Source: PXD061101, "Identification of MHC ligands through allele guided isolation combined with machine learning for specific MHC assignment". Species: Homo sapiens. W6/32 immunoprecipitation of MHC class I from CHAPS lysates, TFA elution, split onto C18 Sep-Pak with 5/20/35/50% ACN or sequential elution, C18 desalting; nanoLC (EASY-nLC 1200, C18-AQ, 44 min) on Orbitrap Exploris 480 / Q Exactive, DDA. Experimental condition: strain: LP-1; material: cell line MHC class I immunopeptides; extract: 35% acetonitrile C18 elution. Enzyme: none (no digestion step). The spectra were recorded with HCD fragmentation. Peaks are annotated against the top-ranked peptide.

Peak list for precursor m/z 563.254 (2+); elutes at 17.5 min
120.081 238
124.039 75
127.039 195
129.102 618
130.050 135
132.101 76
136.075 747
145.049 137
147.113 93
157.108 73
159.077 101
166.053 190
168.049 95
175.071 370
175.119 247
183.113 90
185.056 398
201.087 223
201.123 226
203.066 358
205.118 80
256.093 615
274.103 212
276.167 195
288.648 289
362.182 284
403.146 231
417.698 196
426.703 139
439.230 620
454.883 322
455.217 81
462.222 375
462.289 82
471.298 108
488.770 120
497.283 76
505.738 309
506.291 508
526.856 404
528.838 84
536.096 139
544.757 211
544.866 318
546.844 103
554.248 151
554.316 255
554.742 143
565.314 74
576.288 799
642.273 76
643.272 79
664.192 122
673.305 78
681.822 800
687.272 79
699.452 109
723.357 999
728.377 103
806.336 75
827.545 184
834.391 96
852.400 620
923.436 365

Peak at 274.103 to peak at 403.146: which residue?
The spacing of 129.043 matches glutamate (E), whose residue mass is 129.043.

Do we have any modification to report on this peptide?
The answer is no.

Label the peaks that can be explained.
120.081 = imm(F), 136.075 = imm(Y), 157.108 = y1-H2O, 159.077 = internal-SA, 175.071 = a2, 175.119 = y1, 185.056 = b2-H2O, 201.087 = internal-AE, 203.066 = b2, 256.093 = b3-H2O, 274.103 = b3, 276.167 = y2, 288.648 = y4 2+, 362.182 = y5 2+, 403.146 = b4, 417.698 = y6-H2O 2+, 426.703 = y6 2+, 439.230 = y3, 462.222 = y7 2+, 505.738 = y8 2+, 554.248 = prec-H2O 2+, 554.742 = prec-NH3 2+, 576.288 = y4, 687.272 = b6, 723.357 = y5, 834.391 = y6-H2O, 852.400 = y6, 923.436 = y7

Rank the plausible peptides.
DSAEFHYTR
Assignment confidence: 0.99

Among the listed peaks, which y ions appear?
y1, y2, y3, y4, y5, y6, y7 and y8.

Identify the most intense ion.
That's y5 at m/z 723.357, in other words the last 5 residues (FHYTR), charge 1+.

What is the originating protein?
Zinc finger and BTB domain-containing protein 43 (ZBTB43, O43298), residues 221 to 229.

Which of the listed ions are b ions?
b2, b3, b4 and b6.